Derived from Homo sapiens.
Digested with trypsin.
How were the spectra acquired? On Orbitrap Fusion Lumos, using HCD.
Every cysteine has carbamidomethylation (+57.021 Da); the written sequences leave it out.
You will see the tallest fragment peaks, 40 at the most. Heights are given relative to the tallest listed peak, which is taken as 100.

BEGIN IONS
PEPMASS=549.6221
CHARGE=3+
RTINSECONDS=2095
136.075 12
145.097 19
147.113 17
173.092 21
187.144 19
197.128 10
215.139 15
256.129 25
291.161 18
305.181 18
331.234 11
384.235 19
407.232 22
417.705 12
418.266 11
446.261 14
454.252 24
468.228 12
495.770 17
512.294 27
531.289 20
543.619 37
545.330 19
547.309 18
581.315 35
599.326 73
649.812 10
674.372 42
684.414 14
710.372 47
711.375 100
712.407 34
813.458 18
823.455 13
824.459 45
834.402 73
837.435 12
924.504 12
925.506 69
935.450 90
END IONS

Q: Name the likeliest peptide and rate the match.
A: RQVQSLTCEVDALK (99%)

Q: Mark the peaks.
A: y1 at 147.113; internal LT-CO at 187.144; internal LT-H2O at 197.128; internal LT at 215.139; b5-H2O^2+ at 291.161; y3 at 331.234; b3 at 384.235; b7^2+ at 407.232; y7^2+ at 417.705; y4 at 446.261; y8^2+ at 468.228; b4 at 512.294; parent-H2O^3+ at 543.619; y5 at 545.330; b5-H2O at 581.315; b5 at 599.326; b11-H2O^2+ at 649.812; y6 at 674.372; a6 at 684.414; b6 at 712.407; b7 at 813.458; y7 at 834.402; y8 at 935.450

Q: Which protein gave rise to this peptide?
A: Vimentin (VIM, P08670), residues 321 to 334.